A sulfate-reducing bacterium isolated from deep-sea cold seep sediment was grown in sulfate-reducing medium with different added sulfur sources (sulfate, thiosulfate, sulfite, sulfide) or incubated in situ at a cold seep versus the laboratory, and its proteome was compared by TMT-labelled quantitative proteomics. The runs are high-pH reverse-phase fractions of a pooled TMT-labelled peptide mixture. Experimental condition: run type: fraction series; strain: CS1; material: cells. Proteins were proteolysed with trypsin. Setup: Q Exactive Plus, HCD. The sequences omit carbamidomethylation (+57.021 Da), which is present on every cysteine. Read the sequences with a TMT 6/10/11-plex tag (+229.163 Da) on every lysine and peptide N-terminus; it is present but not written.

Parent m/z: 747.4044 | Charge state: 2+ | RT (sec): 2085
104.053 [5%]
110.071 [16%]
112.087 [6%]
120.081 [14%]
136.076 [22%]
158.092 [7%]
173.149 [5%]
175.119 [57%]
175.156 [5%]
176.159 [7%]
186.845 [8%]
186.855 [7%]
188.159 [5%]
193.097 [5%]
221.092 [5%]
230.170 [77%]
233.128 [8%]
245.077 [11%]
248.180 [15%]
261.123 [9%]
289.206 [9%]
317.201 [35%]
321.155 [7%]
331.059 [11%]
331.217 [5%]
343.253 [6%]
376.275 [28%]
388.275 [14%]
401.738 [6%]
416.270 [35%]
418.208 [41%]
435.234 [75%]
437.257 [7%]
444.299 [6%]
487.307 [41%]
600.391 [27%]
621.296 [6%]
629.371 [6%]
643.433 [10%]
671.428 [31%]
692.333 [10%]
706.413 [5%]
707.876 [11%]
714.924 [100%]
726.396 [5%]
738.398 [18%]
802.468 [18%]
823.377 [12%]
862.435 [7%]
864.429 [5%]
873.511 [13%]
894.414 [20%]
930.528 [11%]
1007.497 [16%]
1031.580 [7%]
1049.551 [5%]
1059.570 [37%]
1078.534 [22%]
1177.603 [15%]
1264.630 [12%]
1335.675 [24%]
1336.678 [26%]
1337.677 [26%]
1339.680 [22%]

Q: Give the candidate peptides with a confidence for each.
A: SVALAMAGEPYR (very high)

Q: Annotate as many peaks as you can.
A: immonium M = 104.053, immonium R-NH3 = 112.087, immonium Y = 136.076, y1-NH3+ = 158.092, y1+ = 175.119, tag ion = 230.170, int PY-CO = 233.128, int PY = 261.123, a1+ = 289.206, b1+ = 317.201, y2-NH3+ = 321.155, a2+ = 388.275, b2+ = 416.270, y3-NH3+ = 418.208, y3+ = 435.234, b3+ = 487.307, b4+ = 600.391, y5+ = 621.296, a5+ = 643.433, b5+ = 671.428, y6+ = 692.333, parent-H2O++ = 738.398, b6+ = 802.468, y7+ = 823.377, b7+ = 873.511, y8+ = 894.414, b8+ = 930.528, y9+ = 1007.497, a9+ = 1031.580, b9+ = 1059.570, y10+ = 1078.534, y11+ = 1177.603